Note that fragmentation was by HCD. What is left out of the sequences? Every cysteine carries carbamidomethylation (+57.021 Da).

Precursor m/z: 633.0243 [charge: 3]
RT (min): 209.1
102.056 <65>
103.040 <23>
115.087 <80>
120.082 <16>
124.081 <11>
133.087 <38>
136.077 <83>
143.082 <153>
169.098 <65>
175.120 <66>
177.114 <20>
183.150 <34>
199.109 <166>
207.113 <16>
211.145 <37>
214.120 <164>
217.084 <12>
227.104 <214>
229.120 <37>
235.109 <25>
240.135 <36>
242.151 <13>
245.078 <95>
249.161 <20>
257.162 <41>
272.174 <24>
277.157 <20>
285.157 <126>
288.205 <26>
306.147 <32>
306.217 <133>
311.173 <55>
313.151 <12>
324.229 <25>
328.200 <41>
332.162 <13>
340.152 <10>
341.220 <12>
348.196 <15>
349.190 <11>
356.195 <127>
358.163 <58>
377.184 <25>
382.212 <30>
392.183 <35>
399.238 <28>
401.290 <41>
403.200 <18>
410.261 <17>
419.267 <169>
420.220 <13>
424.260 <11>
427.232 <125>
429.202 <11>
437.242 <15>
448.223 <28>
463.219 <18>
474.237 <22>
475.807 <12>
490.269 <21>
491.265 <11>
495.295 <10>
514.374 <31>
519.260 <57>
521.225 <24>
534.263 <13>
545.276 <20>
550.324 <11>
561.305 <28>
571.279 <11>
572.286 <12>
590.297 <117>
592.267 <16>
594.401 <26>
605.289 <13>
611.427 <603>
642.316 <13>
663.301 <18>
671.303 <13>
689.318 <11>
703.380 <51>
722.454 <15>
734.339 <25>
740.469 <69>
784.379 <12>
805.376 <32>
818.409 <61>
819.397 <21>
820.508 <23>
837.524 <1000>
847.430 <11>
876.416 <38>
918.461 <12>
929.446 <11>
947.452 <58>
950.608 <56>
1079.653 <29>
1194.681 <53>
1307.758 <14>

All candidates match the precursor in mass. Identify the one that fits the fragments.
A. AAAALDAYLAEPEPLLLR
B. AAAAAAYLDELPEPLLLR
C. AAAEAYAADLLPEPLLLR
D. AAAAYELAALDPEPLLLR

Option B: AAAAAAYLDELPEPLLLR. b and y ions matched to peaks: 12 for A, 23 for B, 14 for C and 13 for D.

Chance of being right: 99%
What each peak is: immonium E 102.056, a2+ 115.087, immonium Y 136.077, b2+ 143.082, y1+ 175.120, internal LP-CO 183.150, internal PE-CO 199.109, internal AY-CO 207.113, internal LP 211.145, b3+ 214.120, internal DE-CO 217.084, internal PE 227.104, internal LD 229.120, internal AY 235.109, internal DE 245.078, internal YL-CO 249.161, a4+ 257.162, internal YL 277.157, b4+ 285.157, y2+ 288.205, internal AAY 306.147, y5++ 306.217, internal PLL 324.229, a5+ 328.200, internal LDE-H2O 340.152, internal AYL 348.196, b5+ 356.195, internal LDE 358.163, internal AAAY 377.184, internal YLD 392.183, a6+ 399.238, y3+ 401.290, y7-H2O++ 410.261, y7++ 419.267, b6+ 427.232, internal LPEP 437.242, internal AYLD 463.219, y8++ 475.807, y4+ 514.374, internal YLDE 521.225, internal PEPLL 550.324, b7-H2O+ 572.286, b7+ 590.297, y5-NH3+ 594.401, y5+ 611.427, b8+ 703.380, y6-H2O+ 722.454, y6+ 740.469, b9+ 818.409, y7+ 837.524, b10-H2O+ 929.446, b10+ 947.452, y8+ 950.608, y9+ 1079.653, y10+ 1194.681, y11+ 1307.758